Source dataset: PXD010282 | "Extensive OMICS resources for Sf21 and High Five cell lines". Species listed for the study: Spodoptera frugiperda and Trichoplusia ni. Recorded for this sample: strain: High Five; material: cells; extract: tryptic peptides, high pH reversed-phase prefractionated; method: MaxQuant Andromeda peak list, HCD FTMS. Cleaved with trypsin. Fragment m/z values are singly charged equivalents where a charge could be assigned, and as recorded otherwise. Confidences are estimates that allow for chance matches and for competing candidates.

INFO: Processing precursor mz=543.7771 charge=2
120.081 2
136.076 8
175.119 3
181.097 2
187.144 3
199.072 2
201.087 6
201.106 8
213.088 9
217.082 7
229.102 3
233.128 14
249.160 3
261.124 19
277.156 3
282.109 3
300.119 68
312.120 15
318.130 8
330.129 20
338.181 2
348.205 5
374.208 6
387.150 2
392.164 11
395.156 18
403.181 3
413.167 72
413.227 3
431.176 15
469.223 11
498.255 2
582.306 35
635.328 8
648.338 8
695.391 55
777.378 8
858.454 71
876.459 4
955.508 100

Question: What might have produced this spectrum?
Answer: MPYLLMYR
Certainty: 0.99

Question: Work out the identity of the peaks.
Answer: {"955.51": "y7", "858.45": "y6", "695.39": "y5", "582.31": "y4", "261.12": "internal-PY", "233.13": "internal-PY-CO", "469.22": "y3", "392.16": "b3", "201.11": "a2", "136.08": "imm(Y)", "374.21": "internal-PYL", "175.12": "y1", "249.16": "internal-YL-CO", "229.10": "b2", "277.16": "internal-YL", "338.18": "y2"}